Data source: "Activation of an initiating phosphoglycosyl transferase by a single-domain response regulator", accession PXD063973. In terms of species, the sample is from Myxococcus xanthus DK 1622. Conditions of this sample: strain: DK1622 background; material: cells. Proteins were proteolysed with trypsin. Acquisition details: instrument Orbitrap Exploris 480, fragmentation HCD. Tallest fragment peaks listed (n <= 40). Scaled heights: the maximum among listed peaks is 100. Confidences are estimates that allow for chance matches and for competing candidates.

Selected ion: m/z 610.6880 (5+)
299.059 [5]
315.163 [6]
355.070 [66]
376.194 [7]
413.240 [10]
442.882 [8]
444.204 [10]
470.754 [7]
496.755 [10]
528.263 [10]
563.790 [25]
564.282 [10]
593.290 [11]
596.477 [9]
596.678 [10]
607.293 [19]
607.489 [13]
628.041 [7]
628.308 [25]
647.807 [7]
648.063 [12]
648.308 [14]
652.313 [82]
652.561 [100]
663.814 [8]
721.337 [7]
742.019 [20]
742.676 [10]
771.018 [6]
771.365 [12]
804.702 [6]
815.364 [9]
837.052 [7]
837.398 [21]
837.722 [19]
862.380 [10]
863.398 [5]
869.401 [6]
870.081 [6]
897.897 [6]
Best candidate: AKDEPPTSPARAEEEDAEADDSGRPRPR, probability 90%
PTMs: none | Calculated monoisotopic mass: 3048.4133 Da | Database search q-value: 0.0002 | Protein: Lipoprotein (MXAN_1539, Q1DC33) | Protein positions: 240-267 | Residues whose order the peaks leave open: K2-D3, P9-E15, S22-R28
Ion assignments: 413.240 y7++, 470.754 y8++, 528.263 y9++, 563.790 y10++, 376.194 y10+++, 628.308 y11++, 663.814 y12++, 442.882 y12+++, 721.337 y13++, 742.019 y20+++, 771.018 y21+++, 804.702 y22+++, 837.052 y23+++, 869.401 y24+++, 596.477 y27^5, 315.163 b3, 444.204 b4, 862.380 b16++, 897.897 b17++, 596.678 y27^5 isotope